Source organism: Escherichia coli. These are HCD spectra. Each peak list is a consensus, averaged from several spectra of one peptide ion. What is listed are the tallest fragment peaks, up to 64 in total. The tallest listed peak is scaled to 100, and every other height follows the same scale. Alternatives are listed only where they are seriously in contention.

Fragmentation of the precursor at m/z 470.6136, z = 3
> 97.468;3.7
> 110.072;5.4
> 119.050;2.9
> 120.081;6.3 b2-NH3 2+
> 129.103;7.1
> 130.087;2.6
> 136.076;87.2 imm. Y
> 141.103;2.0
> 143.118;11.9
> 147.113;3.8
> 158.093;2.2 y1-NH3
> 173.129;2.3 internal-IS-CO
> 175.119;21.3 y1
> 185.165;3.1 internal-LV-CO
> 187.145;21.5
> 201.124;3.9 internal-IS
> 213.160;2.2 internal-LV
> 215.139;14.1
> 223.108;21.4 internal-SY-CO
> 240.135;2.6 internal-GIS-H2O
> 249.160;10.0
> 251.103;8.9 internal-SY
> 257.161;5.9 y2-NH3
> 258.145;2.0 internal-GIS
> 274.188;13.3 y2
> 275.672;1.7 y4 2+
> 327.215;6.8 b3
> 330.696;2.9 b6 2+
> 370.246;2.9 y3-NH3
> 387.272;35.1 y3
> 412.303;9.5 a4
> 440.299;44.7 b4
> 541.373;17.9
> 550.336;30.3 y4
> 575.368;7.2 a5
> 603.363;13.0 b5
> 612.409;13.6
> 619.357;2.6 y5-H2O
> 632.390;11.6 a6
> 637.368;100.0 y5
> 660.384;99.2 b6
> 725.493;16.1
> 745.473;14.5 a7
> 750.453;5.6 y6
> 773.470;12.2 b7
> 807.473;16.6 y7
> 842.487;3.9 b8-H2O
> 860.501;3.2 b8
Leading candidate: RVALYGISYLVR
Estimated probability: 0.99
Close rivals: none found
Intensity explained: 82% | Bond coverage: 9 of 11 | Source protein: PFL-like enzyme TdcE (tdcE, P42632) | Location: 188-199 | Taxon: Escherichia coli | Stretches of unproven order: R1-A3